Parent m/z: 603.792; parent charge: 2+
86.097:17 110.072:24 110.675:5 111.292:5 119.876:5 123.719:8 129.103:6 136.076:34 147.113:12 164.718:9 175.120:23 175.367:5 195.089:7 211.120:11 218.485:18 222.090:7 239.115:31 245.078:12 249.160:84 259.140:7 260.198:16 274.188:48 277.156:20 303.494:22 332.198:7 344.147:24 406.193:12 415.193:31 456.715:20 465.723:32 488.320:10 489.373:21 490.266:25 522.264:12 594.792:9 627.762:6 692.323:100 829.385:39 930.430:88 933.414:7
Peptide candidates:
* YITHSDSEVR: 0.99
Modified residues: none; Calculated monoisotopic mass: 1205.5677 Da; Share of listed intensity explained: 77%; Bond coverage: 7 of 9; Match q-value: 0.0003; Order not fixed by the main ion series: S5-D6, S7-E8
Explained peaks:
- 175.120: y_1 +R
- 274.188: y_2 +V
- 490.266: y_4 +SE
- 692.323: y_6 +SD
- 829.385: y_7 +H
- 415.193: y_7++
- 930.430: y_8 +T
- 465.723: y_8++
- 522.264: y_9++ +I
- 277.156: b_2 +YI
- 933.414: b_8
- 406.193: y_7-H2O++
- 456.715: y_8-H2O++
- 259.140: b_2-H2O
- 249.160: a_2
- 594.792: precursor-H2O++
- 211.120: TH-CO internal
- 239.115: TH internal
- 86.097: immonium L/I
- 110.072: immonium H
- 136.076: immonium Y

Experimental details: The biological material was derived from Drosophila melanogaster. Sample details: material: cultured cells; medium: Schneider's Drosophila medium; time: 48 h. Enzyme used for proteolysis: trypsin. The spectra come from Q Exactive HF, and fragmentation was by HCD.